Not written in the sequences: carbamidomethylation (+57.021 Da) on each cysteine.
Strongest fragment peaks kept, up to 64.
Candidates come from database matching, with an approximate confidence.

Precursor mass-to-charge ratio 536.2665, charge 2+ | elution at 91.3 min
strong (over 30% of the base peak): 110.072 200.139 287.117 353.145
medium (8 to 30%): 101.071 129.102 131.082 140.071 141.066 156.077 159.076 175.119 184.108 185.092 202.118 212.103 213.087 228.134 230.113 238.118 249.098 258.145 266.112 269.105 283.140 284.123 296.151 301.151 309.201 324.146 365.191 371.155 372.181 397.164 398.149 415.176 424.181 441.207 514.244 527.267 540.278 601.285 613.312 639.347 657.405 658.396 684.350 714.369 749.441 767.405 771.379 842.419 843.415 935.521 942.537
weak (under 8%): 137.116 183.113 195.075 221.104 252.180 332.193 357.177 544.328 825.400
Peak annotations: y2 (287.12), y3 (415.18), y4 (514.24), y5 (613.31), y6 (684.35), y7 (771.38), y8 (842.42), b2 (230.11), b3 (301.15), y2-H2O (269.11), y3-H2O (397.16), y3-NH3 (398.15), y8-NH3 (825.40), b2-H2O (212.10), b2-NH3 (213.09), b3-H2O (283.14), b3-NH3 (284.12), b4-NH3 (371.16), b5-H2O (441.21), b6-H2O (540.28), b7-H2O (639.35), b8-H2O (767.41), a1 (101.07), a2 (202.12), AS-CO internal (131.08), AS-H2O internal (141.07), AS internal (159.08), VQ-CO internal (200.14), VQ internal (228.13), SAV internal (258.15), VQH internal (365.19), imm(H) (110.07)
Rank 1: QTASAVVQHM
ID confidence: 99%
PTMs: none | Molecular formula: C44H74N14O15S | Error: +0.5 ppm | Backbone bonds with an ion: 7 of 9 | Source protein: Splicing factor 3B subunit 1 (SF3B1, O75533) | Measured neutral mass: 1070.518 Da | Order taken from the database: Q1-T2, H9-M10

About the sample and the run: The sample was taken from Homo sapiens. The sample: material: formalin-fixed paraffin-embedded tumor tissue; clinical group: diffuse large B-cell lymphoma; mixed: patient tumor and super-SILAC cell line standard; extract: tryptic peptides, strong anion exchange fractionation. Peptides were fragmented with HCD.